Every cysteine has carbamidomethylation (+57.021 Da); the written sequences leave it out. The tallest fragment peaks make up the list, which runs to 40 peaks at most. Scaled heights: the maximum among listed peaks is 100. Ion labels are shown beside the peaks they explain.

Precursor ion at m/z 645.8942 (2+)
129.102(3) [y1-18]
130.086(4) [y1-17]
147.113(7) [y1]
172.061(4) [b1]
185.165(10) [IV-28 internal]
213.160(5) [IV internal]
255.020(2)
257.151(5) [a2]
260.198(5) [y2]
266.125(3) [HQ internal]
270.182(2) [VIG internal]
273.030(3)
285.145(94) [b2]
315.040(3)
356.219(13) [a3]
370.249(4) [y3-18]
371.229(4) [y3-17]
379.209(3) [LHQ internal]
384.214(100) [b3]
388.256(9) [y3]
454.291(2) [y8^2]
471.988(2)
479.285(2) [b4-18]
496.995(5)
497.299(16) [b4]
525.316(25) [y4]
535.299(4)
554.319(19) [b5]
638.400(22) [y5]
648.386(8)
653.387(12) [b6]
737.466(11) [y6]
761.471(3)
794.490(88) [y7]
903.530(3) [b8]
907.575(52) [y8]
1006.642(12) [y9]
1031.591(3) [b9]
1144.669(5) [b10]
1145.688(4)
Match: [Acetyl]-EIVIGVLHQLK 0.99
Modifications: acetylation on the N-terminus
Elemental formula: C60H103N15O16
Calculated monoisotopic mass: 1289.7707 Da
Share of listed intensity explained: 94%
Bonds covered: 10 of 10
From protein: Max-like protein X (MLX, Q9UH92)
Species: Homo sapiens
Precursor neutral mass: 1289.774 Da
Stretches of unproven order: none

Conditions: The sample originates from Homo sapiens. Cleavage enzyme: trypsin. The method of fragmentation was HCD.